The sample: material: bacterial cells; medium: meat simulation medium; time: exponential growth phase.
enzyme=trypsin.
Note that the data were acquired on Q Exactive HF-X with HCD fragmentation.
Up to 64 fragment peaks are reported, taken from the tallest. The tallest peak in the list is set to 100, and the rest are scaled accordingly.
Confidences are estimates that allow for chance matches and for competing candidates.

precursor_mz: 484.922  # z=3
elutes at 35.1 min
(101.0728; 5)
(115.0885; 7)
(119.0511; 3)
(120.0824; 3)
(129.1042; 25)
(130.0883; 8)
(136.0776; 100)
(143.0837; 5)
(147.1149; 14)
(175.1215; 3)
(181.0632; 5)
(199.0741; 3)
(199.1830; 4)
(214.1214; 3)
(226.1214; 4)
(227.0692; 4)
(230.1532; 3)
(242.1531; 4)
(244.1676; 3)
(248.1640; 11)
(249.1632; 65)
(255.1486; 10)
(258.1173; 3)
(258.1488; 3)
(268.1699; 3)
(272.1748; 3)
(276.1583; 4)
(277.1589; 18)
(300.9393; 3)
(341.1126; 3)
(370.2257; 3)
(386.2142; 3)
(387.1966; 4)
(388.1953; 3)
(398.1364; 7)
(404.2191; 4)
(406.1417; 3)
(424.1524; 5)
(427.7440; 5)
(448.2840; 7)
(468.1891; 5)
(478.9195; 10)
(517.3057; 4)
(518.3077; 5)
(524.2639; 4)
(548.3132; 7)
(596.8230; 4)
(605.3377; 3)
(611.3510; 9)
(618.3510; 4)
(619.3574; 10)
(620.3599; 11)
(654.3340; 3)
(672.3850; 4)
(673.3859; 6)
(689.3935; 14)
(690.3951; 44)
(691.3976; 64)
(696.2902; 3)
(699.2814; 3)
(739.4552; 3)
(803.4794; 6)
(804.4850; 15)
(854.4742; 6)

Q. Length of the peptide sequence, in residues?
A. It contains 13 residues.

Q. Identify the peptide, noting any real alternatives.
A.
  QDNGALDKYSITK - 99%

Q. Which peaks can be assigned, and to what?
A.
- y1, 147.1149
- y2, 248.1640
- y4, 448.2840
- y5, 611.3510
- y6++, 370.2257
- y7, 854.4742
- y7++, 427.7440
- y10++, 548.3132
- y11++, 605.3377
- y1-H2O, 129.1042
- y1-NH3, 130.0883
- y2-H2O, 230.1532
- y11-NH3++, 596.8230
- y12-NH3++, 654.3340
- b2-NH3, 227.0692
- b3-NH3, 341.1126
- b4-NH3, 398.1364
- b5-H2O, 468.1891
- a1, 101.0728
- parent-H2O+++, 478.9195
- internal-GAL, 242.1531
- immonium Y, 136.0776

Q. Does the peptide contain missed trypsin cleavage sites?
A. Yes, 1; the enzyme did not cut after K8.

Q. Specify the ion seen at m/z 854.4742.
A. mz=854.4742; ion=y7; description=the last 7 residues (DKYSITK), charge 1+